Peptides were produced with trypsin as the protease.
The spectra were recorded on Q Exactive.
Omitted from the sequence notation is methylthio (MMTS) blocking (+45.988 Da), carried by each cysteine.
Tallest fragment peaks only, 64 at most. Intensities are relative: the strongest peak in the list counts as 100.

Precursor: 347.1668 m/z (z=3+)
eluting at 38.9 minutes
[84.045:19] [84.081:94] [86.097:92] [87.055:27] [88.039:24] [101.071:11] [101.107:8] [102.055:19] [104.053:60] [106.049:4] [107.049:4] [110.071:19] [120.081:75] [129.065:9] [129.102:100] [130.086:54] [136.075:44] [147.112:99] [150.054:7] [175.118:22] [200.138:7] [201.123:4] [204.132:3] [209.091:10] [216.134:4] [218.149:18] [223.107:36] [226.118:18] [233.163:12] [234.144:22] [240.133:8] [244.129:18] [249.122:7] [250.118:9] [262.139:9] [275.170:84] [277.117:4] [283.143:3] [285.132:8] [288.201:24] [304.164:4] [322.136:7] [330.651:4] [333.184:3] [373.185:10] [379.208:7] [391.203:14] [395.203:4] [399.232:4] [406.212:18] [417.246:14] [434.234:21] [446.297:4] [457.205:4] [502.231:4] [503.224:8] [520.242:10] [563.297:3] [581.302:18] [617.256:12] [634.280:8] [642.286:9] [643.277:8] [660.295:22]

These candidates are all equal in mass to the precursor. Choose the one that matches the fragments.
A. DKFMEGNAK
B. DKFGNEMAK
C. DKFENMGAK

Answer: C (DKFENMGAK).

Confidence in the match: 99%
Assigned peaks:
y1	147.112
y2	218.149
y3	275.170
y4	406.212
b2	244.129
b3	391.203
b4	520.242
b5	634.280
y1-H2O	129.102
y1-NH3	130.086
y2-H2O	200.138
y2-NH3	201.123
y5-NH3	503.224
b2-H2O	226.118
b3-H2O	373.185
b4-H2O	502.231
b5-NH3	617.256
a1	88.039
a2	216.134
int(GA-CO)	101.071
int(GA)	129.065
int(FE-CO)	249.122
int(FE)	277.117
Imm-E-H2O	84.045
Imm-K-NH3	84.081
Imm-N	87.055
Imm-K	101.107
Imm-E	102.055
Imm-M	104.053
Imm-F	120.081